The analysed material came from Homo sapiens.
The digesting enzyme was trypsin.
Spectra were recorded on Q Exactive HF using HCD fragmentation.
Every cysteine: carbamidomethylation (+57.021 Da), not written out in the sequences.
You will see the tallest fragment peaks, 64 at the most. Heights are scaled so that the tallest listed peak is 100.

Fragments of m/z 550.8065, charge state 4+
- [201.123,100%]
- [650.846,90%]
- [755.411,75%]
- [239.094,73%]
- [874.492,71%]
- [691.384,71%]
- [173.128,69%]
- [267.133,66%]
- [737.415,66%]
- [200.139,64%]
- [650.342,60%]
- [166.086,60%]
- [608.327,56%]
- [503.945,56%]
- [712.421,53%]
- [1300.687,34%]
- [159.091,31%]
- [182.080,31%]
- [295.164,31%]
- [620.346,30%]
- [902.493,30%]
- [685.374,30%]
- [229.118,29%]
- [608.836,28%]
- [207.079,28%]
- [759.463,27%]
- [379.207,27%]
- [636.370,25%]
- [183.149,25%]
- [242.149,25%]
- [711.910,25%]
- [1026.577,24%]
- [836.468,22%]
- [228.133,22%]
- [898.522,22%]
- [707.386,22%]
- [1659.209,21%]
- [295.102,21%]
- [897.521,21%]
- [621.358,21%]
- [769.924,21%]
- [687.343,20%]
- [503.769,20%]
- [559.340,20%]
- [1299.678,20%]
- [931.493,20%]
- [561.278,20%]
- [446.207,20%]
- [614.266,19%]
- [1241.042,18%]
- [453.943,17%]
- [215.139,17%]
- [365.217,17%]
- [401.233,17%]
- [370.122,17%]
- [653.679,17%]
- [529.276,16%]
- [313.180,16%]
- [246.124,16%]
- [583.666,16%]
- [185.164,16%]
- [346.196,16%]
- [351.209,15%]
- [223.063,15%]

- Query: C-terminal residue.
  Tyrosine, i.e. Y.

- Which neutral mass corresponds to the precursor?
  2199.197 Da; that is (m/z − 1.00728) times 4.

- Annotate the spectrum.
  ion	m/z
W immonium	159.09
y(1)	182.08
b(2)	242.15
y(2)	295.16
b(6)^2	346.20
a(3)	351.21
b(3)	379.21
y(12)^3	503.95
y(4)	529.28
b(5)	620.35
y(10)^2	650.34
y(10)^2 iso1	650.85
y(5)	685.37
b(6)	691.38
y(12)^2	755.41
b(14)^2	836.47
y(7)	897.52
y(7) iso1	898.52
y(15)-H2O^2	902.49
y(8)	1026.58
y(10)	1299.68

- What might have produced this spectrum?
  LQHIQAPLSWELVRPHIY
Assignment confidence: confident, 99%